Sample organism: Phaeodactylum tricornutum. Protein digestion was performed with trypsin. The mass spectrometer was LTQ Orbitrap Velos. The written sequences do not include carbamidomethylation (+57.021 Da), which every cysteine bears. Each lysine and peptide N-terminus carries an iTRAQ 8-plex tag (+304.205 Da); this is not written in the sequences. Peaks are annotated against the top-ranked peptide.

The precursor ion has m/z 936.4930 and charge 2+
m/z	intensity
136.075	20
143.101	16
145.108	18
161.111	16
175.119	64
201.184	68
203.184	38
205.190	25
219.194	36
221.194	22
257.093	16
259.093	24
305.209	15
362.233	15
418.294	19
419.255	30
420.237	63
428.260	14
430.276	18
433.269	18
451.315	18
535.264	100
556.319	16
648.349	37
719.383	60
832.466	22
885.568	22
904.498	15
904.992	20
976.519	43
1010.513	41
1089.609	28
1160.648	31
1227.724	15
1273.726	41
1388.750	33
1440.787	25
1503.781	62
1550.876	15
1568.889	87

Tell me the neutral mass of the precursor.
1870.971 Da. Working: subtract the proton mass 1.00728 from the m/z, then multiply by 2.

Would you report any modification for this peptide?
Yes: oxidation on M11.

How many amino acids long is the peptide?
It contains 15 residues.

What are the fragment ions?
[(175.12, "y1 +R"), (430.28, "y4 +AIA"), (420.24, "b1 +D"), (535.26, "b2 +D"), (648.35, "b3 +L"), (719.38, "b4 +A"), (832.47, "b5 +I"), (976.52, "y10-CH4SO"), (1273.73, "y13-CH4SO"), (1388.75, "y14-CH4SO"), (904.50, "precursor-CH4SO^2"), (305.21, "whole tag"), (904.99, "precursor-CH4SO^2+i")]

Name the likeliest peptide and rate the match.
DDLAISSFAAM[Oxidation]AIAR
Confidence: 99%

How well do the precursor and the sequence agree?
The calculated value is m/z 936.4956, and the resulting error is -2.7 ppm.

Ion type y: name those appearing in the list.
y1 and y4.